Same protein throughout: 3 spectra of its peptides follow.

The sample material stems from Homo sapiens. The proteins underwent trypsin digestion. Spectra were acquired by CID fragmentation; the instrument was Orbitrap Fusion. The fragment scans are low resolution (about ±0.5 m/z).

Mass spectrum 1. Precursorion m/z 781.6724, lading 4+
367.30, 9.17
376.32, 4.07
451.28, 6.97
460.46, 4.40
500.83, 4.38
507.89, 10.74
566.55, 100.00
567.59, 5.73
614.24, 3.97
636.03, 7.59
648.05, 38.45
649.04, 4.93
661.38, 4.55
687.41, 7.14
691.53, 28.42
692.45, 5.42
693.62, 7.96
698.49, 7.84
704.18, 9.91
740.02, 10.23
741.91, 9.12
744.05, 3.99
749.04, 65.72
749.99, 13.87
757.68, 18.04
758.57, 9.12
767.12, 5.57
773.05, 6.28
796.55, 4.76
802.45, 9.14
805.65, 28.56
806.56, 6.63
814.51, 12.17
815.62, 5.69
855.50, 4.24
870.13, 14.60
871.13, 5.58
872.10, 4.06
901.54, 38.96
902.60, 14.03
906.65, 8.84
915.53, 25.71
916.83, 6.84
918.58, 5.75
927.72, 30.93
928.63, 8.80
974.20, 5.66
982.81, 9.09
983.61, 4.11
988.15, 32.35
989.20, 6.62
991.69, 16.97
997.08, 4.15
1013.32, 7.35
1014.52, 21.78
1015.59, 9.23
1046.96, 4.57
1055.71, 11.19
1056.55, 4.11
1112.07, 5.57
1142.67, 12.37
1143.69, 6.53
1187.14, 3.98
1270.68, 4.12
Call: (tmt)-ESQIDVLQQDELDSYPDSVK(tmt)K(tmt)
P(correct): 99%
What each peak is:
- 566.55: y6++
- 749.04: b11-H2O++ or y9++
- 901.54: b6
- 648.05: y7++
- 988.15: b15-H2O++
- 927.72: y12++
- 805.65: y10++ or b12-H2O++
- 691.53: y8++
- 915.53: b14++
- 1014.52: b7
- 991.69: y13++
- 870.13: y11++
- 902.60: b6 isotope
- 1142.67: b8
- 814.51: b12++ or y3-H2O
- 1055.71: y14++
- 507.89: b7++
- 704.18: y14+++
- 1015.59: b7 isotope
- 367.30: y2++
- 802.45: b5
- 741.91: y15+++
- 906.65: b14-H2O++
- 693.62: b10++
- 687.41: b4
- 1143.69: b8 isotope
- 1112.07: y15++
- 460.46: y4++
- 997.08: b15++
- 1270.68: b9
- 376.32: y1
- 1187.14: b19-H2O++

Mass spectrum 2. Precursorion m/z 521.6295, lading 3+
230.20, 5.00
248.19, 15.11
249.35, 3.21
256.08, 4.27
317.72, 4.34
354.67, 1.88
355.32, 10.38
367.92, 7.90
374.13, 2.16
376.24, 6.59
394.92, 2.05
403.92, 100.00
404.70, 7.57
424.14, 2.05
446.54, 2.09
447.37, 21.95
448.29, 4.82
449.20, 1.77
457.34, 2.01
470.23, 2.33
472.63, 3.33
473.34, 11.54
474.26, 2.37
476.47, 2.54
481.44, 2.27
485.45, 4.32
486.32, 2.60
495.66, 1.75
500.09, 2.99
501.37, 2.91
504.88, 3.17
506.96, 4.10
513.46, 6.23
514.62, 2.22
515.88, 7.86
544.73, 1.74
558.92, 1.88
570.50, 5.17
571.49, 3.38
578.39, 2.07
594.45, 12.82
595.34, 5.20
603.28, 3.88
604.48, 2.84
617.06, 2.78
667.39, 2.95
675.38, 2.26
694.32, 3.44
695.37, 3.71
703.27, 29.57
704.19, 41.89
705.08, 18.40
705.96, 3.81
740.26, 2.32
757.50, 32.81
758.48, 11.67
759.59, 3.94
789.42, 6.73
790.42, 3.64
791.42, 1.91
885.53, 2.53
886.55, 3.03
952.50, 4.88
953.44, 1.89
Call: (tmt)-TFRGDYFAK(tmt)
P(correct): 99%
What each peak is:
- 403.92: b5++
- 757.50: y4
- 447.37: y2
- 594.45: y3 or b8++
- 758.48: y4 isotope
- 376.24: y1
- 448.29: y2 isotope
- 485.45: b6++
- 617.06: y8++

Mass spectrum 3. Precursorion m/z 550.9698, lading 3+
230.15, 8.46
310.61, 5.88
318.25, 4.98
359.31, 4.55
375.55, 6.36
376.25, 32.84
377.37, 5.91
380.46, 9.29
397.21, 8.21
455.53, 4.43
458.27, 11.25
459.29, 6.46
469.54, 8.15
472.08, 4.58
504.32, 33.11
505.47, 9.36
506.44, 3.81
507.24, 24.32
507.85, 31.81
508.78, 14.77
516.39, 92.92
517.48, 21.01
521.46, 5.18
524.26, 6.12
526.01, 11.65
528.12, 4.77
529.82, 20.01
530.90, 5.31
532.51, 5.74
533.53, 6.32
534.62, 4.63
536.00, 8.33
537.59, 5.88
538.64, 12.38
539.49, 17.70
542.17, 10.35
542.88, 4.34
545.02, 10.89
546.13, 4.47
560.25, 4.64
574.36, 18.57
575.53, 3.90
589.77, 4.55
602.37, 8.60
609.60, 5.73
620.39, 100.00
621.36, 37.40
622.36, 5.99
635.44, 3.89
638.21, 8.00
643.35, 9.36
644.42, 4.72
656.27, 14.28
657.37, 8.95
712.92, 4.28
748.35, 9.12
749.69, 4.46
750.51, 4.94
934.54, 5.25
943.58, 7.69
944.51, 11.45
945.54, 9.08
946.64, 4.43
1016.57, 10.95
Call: (tmt)-NYIPPSDMQK(tmt)
P(correct): 99%
What each peak is:
- 620.39: b3
- 516.39: y7++
- 621.36: b3 isotope
- 504.32: y2
- 376.25: y1
- 507.24: b2
- 574.36: b8++
- 1016.57: b7
- 545.02: precursor-H2O+++
- 505.47: y2 isotope
- 602.37: b3-H2O
- 638.21: b9++
- 377.37: y1 isotope
- 934.54: y6
- 318.25: y3++
- 750.51: y4
- 635.44: y3

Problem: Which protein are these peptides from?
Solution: Nectin-3 (NECTIN3, Q9NQS3).

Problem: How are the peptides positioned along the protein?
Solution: TFRGDYFAK (433-441), NYIPPSDMQK (442-451), ESQIDVLQQDELDSYPDSVKK (452-472).

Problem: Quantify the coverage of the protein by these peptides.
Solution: covered=40; length=549 residues; coverage=7%